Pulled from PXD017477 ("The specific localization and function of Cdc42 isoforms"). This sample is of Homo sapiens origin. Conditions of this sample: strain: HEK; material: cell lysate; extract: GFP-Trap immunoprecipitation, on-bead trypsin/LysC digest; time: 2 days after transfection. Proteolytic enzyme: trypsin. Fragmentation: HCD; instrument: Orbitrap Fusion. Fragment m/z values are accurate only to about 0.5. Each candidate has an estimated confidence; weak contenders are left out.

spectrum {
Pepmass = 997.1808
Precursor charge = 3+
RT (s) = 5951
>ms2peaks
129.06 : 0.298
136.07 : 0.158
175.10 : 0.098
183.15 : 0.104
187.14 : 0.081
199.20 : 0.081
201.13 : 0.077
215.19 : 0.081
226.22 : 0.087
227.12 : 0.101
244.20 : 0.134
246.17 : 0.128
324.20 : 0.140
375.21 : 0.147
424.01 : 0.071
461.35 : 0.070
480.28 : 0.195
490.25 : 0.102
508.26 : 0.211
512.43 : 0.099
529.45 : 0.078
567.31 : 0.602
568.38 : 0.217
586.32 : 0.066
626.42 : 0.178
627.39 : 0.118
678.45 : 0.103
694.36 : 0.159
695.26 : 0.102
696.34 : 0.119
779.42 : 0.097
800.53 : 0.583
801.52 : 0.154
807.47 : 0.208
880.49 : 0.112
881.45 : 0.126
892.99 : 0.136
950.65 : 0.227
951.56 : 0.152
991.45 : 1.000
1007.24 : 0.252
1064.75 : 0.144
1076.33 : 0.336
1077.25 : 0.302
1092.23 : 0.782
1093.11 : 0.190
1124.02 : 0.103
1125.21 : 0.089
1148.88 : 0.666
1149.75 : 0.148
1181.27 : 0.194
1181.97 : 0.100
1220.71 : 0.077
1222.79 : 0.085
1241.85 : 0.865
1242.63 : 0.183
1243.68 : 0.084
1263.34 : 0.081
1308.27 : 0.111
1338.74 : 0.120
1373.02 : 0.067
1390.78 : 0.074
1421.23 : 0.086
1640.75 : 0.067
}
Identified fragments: 175.10 y1, 246.17 y2, 375.21 y3, 490.25 y4, 800.53 y14^2, 950.65 y17^2, 1007.24 y18^2, 1092.23 y20^2, 1148.88 y21^2, 1241.85 y22^2, 201.13 b2, 508.26 b5, 694.36 b6, 807.47 b7, 1390.78 b13, 696.34 b13^2, 1308.27 b24^2, 1373.02 b25^2, 529.45 y5-H2O, 183.15 b2-H2O, 779.42 a7, 480.28 a5 or b9-H2O^2, 1338.74 y24^2 or y12-H2O, 991.45 parent-H2O^3
Top hit: EALGHWLGLLNADGWIGREQILGDEAR
Certainty: almost certain, 99%
Modifications: none | Formula: C133H205N39O40 | Theoretical neutral mass: 2988.5206 Da | Explained intensity: 53% | Bonds covered: 11 of 26 | Source protein: Mannosyl-oligosaccharide glucosidase (MOGS, Q13724) | Position in protein: 469-495 | Organism: Homo sapiens | Order not shown by the fragments: E1-A2, L3-H5, G8-L9, N11-D13, G14-G23